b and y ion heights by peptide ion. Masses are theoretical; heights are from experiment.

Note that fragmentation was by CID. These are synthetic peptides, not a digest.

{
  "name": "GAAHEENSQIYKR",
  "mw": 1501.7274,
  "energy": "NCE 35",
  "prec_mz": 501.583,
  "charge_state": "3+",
  "mass_to_charge": [175.119, 200.103, 233.642, 290.184, 303.214, 337.162, 354.214, 355.149, 397.730, 398.665, 454.751, 462.694, 466.204, 519.272, 579.361, 583.794, 595.247, 600.768, 652.323, 664.815, 687.842, 707.420, 709.290, 723.360, 794.452, 796.322, 924.381, 1037.465, 1200.528],
  "height": [972, 278, 555, 1250, 1111, 1388, 694, 555, 2776, 1805, 2915, 1388, 9999, 2776, 6803, 7911, 1111, 278, 8609, 278, 5969, 1111, 1805, 139, 278, 1388, 1666, 416, 139],
  "ion": ["y1", "b3", "y3^2", "y4^2", "y2", "b4", "y5^2", "b7^2", "y6^2", "b8^2", "y7^2", "b9^2", "b5", "y8^2", "y4", "y9^2", "b6", "b11^2", "y10^2", "b12^2", "y11^2", "y5", "b7", "y12^2", "y6", "b8", "b9", "b10", "b11"]
}

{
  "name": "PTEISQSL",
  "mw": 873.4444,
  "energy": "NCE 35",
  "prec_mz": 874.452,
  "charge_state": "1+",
  "mass_to_charge": [328.150, 347.193, 434.225, 441.234, 528.266, 547.309, 656.325, 676.351, 743.357, 777.399],
  "height": [3999, 500, 800, 9398, 5000, 1700, 9999, 1400, 8500, 200],
  "ion": ["b3", "y3", "y4", "b4", "b5", "y5", "b6", "y6", "b7", "y7"]
}

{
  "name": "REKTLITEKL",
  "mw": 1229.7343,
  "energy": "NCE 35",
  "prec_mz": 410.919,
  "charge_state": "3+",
  "mass_to_charge": [132.102, 258.150, 260.197, 286.151, 302.189, 314.692, 358.731, 371.235, 389.239, 414.246, 421.758, 473.303, 486.280, 490.287, 515.294, 537.824, 550.327, 603.371, 628.378, 716.455, 741.462, 971.552],
  "height": [769, 615, 1230, 769, 769, 1538, 1077, 2614, 923, 4921, 308, 923, 1230, 7846, 615, 154, 9999, 4768, 1077, 923, 461, 461],
  "ion": ["y1", "b4^2", "y2", "b2", "y5^2", "b5^2", "y6^2", "b6^2", "y3", "b3", "b7^2", "y8^2", "b8^2", "y4", "b4", "y9^2", "b9^2", "y5", "b5", "y6", "b6", "b8"]
}

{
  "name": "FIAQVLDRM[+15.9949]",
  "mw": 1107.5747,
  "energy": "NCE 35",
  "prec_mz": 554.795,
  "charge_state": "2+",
  "mass_to_charge": [166.053, 261.160, 322.154, 332.197, 389.200, 424.718, 437.181, 460.255, 472.272, 481.260, 550.265, 559.324, 649.334, 672.408, 777.392, 787.435, 848.429, 943.536],
  "height": [666, 3889, 2333, 1333, 333, 1888, 4887, 1777, 2444, 555, 778, 333, 4777, 2110, 3000, 778, 9999, 2666],
  "ion": ["y1", "b2", "y2", "b3", "y6^2", "y7^2", "y3", "b4", "b8^2", "y8^2", "y4", "b5", "y5", "b6", "y6", "b7", "y7", "b8"]
}